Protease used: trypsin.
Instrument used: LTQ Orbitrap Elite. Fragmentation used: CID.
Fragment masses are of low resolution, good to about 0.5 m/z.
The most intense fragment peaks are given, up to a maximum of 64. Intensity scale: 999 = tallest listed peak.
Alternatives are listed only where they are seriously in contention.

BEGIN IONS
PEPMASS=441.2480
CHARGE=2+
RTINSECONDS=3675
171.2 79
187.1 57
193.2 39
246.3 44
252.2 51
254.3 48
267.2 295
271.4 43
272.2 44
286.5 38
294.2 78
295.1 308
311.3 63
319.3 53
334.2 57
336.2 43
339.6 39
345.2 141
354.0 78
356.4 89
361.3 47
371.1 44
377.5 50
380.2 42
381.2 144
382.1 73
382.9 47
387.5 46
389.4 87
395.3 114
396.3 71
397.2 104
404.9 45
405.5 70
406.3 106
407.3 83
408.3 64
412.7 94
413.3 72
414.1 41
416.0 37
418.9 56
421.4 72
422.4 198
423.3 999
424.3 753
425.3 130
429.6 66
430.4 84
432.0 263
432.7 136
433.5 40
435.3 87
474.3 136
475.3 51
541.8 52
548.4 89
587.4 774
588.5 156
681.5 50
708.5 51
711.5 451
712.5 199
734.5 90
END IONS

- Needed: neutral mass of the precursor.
  Taking the proton mass 1.00728 off the m/z and then multiplying by 2 gives 880.481 Da.

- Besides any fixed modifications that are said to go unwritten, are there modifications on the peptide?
  Negative.

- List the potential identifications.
  FFIEGLR (confidence 95%)

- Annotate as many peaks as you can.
  587.4 is y5; 295.1 is b2; 267.2 is a2; 588.5 is y5 iso1; 345.2 is y3; 474.3 is y4; 734.5 is y6; 475.3 is y4 iso1; 380.2 is a3